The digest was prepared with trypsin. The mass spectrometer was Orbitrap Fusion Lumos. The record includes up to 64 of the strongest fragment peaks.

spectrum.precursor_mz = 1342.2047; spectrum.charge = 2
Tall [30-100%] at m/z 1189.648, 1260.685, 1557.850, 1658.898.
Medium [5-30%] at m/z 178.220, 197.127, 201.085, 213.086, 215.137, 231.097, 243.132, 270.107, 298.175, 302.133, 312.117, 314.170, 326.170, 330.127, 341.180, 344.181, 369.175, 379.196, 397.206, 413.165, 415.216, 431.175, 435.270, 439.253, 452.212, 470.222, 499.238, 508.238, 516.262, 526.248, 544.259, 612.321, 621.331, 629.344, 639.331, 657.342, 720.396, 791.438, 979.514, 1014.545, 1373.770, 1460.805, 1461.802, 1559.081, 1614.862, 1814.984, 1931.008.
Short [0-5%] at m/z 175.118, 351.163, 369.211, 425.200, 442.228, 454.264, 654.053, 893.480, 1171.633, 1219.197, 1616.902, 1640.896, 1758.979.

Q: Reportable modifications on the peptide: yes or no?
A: No modifications to list.

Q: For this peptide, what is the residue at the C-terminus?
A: R (arginine).

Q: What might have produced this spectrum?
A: LTEAELPDGVTPSLAPLSTAVGEIFR
Match probability: 99%

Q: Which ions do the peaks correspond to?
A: y15+ 1557.850, y11+ 1189.648, y16+ 1658.898, y12+ 1260.685, b5+ 544.259, y18+ 1814.984, b5-H2O+ 526.248, b4+ 415.216, internal-AEL 314.170, internal-PDGVT 470.222, internal-PDGV 369.175, b3-H2O+ 326.170, y5+ 621.331, internal-PDG 270.107, b6-H2O+ 639.331, internal-TEAE 431.175, internal-EA 201.085, y9+ 979.514, b4-H2O+ 397.206, internal-TEA 302.133, y13+ 1373.770, internal-PD 213.086, internal-EAE-H2O 312.117, y14+ isotope 1461.802, a5+ 516.262, internal-EAE 330.127, y6+ 720.396, b2+ 215.137, a6+ 629.344, b2-H2O+ 197.127, b6+ 657.342, y3+ 435.270, b3+ 344.181, y14+ 1460.805, internal-EL 243.132, y7+ 791.438, internal-TE 231.097, internal-VTP 298.175, y1+ 175.118, internal-PSLA 369.211, y16-H2O+ 1640.896, y11-H2O+ 1171.633